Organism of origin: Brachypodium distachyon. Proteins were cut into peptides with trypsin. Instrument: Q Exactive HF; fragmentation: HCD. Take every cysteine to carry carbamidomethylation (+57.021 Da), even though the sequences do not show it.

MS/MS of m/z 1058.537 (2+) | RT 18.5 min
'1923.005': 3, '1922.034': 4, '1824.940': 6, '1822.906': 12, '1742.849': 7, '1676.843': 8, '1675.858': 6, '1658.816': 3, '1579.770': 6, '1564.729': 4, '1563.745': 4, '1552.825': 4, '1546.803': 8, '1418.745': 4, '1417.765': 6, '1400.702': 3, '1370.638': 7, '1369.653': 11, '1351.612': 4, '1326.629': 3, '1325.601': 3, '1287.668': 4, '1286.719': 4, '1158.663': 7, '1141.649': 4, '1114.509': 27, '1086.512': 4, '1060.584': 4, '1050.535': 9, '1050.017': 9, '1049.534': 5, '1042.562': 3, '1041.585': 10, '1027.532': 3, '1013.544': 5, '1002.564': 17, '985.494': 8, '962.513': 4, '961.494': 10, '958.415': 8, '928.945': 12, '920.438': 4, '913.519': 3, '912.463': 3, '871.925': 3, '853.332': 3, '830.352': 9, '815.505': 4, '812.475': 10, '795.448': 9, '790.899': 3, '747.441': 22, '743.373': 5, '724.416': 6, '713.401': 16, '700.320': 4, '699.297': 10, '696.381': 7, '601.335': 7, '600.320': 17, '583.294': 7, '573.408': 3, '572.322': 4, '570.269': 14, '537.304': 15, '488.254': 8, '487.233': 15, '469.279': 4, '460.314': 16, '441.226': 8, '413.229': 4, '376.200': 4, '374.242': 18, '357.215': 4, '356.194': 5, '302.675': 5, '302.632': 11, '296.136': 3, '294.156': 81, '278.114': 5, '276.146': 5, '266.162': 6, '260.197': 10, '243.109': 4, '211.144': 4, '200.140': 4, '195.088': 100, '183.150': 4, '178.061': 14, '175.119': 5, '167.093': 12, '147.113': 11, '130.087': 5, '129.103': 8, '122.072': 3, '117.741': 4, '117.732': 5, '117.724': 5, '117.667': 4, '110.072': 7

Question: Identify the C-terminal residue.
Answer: That is lysine (K).

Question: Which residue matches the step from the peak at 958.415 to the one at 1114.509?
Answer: The interval measures 156.094 and matches arginine (R), residue mass 156.101.

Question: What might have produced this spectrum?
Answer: GHVFEEMQRPGTPLYNIK
Chance of being right: 0.99

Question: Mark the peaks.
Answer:
  110.072 immonium H
  129.103 y1-H2O
  130.087 y1-NH3
  147.113 y1
  167.093 a2
  183.150 internal-PL-CO
  195.088 b2
  211.144 internal-PL
  260.197 y2
  266.162 a3
  276.146 b3-H2O
  278.114 internal-YN
  294.156 b3
  357.215 y3-NH3
  374.242 y3
  413.229 a4
  441.226 b4
  488.254 internal-PLYN
  537.304 y4
  570.269 b5
  601.335 internal-PLYNI
  747.441 y6
  830.352 b7
  871.925 b15++
  920.438 b16-NH3++
  928.945 b16++
  958.415 b8
  961.494 y16++
  985.494 b17++
  1002.564 y9
  1049.534 prec-H2O++
  1050.017 prec-NH3++
  1086.512 a9
  1114.509 b9
  1141.649 y10-NH3
  1158.663 y10
  1286.719 y11
  1351.612 b12-H2O
  1369.653 b12
  1417.765 y12
  1546.803 y13
  1579.770 b14
  1658.816 y14-NH3
  1675.858 y14
  1742.849 b15
  1822.906 y15

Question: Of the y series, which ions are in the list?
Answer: y1, y2, y3, y4, y6, y9, y10, y11, y12, y13, y14, y15 and y16.

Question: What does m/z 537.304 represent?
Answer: Peak at m/z 537.304, assigned y4: the last 4 residues (YNIK), charge 1+.

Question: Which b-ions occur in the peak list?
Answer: b2, b3, b4, b5, b7, b8, b9, b12, b14, b15, b16 and b17.

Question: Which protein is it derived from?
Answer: Tr-type G domain-containing protein (LOC100836272, I1IA29), residues 753 to 770 (not unique: other genes encoding it, 2).